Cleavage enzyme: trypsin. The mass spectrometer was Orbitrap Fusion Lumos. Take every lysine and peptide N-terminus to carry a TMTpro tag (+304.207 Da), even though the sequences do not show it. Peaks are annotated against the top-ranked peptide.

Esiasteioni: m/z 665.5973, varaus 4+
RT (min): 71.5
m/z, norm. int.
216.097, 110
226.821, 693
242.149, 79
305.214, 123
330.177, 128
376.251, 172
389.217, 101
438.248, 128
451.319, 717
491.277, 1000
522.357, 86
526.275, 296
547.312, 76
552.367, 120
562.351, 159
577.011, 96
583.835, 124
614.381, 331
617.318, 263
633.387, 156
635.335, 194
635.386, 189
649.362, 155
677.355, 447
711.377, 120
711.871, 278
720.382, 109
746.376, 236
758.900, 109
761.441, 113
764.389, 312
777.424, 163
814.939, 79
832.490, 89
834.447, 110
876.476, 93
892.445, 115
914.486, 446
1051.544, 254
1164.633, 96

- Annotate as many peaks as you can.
  y1 +K (451.319) | y2 +Y (614.381) | y5 +GNE (914.486) | y6 +H (1051.544) | y6(2+) (526.275) | y7 +L (1164.633) | y9(2+) +QF (720.382) | b1 +A (376.251) | b2 +D (491.277) | b3 +W (677.355) | b4 +S (764.389) | b5 +Q (892.445) | y9-18(2+) (711.377) | y9-17(2+) (711.871) | b4-18 (746.376) | a3 (649.362) | internal SQ (216.097) | internal IQ (242.149) | internal IQF (389.217) | cleaved tag (305.214)

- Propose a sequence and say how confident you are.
  1) ADWSQTNIQFLHGNEYK: 99%

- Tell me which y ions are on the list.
  y1, y2, y5, y6, y7 and y9.

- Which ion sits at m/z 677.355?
  The peak at m/z 677.355 is assigned to b3, which represents the first 3 residues (ADW), charge 1+.